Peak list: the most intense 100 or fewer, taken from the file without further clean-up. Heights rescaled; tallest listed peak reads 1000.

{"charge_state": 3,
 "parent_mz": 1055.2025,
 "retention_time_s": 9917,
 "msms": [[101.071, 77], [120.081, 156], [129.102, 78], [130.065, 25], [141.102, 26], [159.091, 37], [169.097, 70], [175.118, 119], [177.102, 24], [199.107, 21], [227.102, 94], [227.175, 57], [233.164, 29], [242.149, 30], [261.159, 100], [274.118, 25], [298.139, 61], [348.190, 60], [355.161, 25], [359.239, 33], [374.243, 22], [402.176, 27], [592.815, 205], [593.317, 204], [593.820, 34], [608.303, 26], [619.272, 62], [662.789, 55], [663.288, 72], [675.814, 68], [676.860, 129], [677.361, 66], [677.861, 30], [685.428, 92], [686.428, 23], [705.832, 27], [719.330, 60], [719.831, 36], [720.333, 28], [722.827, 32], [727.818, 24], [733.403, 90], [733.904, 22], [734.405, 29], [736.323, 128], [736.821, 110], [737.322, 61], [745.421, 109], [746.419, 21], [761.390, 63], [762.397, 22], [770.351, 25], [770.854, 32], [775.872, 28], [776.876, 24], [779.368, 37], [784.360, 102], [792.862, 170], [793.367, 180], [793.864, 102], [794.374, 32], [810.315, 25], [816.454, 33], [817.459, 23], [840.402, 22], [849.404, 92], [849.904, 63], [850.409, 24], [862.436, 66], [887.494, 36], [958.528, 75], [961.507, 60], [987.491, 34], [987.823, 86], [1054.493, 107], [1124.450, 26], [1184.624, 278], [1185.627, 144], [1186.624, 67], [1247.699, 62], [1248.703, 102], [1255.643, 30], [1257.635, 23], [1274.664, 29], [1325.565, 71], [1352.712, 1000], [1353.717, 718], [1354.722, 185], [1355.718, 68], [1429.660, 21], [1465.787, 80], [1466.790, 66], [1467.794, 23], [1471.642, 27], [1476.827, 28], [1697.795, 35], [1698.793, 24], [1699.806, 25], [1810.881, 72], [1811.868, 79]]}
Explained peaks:
175.118  y1
359.239  y3
745.421  y7
816.454  y8
887.494  y9
958.528  y10
1184.624  y12
592.815  y12 2+
1352.712  y14
676.860  y14 2+
1465.787  y15
733.403  y15 2+
261.159  b2
348.190  b3
1471.642  b12
736.323  b12 2+
792.862  b13 2+
1697.795  b14
849.404  b14 2+
1810.881  b15
1325.565  b11-H2O
663.288  b11-H2O 2+
840.402  b14-H2O 2+
233.164  a2
141.102  internal-PA-CO
169.097  internal-PA
199.107  internal-PE-CO
227.102  internal-PE
227.175  internal-LL
242.149  internal-QL
274.118  internal-SW
298.139  internal-APE
355.161  internal-PEQ
402.176  internal-SWQ
101.071  imm(Q)
120.081  imm(F)
159.091  imm(W)
593.317  y12 2+ isotope
593.820  y12 2+ 2nd isotope
677.361  y14 2+ isotope
677.861  y14 2+ 2nd isotope
733.904  y15 2+ isotope
734.405  y15 2+ 2nd isotope
736.821  b12 2+ isotope
737.322  b12 2+ 2nd isotope
746.419  y7 isotope
793.367  b13 2+ isotope
793.864  b13 2+ 2nd isotope
817.459  y8 isotope
849.904  b14 2+ isotope
850.409  b14 2+ 2nd isotope
1185.627  y12 isotope
1186.624  y12 2nd isotope
1353.717  y14 isotope
1354.722  y14 2nd isotope
1355.718  y14 3rd isotope
1466.790  y15 isotope
1467.794  y15 2nd isotope
1698.793  b14 isotope
1699.806  b14 2nd isotope
Rank 1: FLSPEQHAC(cam)SWQLLLPAPEAAAGSELALR picked at isotope +1
Estimated probability: 0.90
Modified residues: carbamidomethylation on C9 | Theoretical neutral mass: 3161.5968 Da | Matched intensity: 77% | From protein: Fibroblast growth factor-binding protein 3 (FGFBP3, Q8TAT2) | Observed mass: 3162.586 Da (M+1 peak) | Order not shown by the fragments: F1-L2, P4-Q12, P16-A17, P18-E19, G23-L26, A27-L28

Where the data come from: The analysed material came from Homo sapiens. The digestion used trypsin. Fragmentation type: HCD.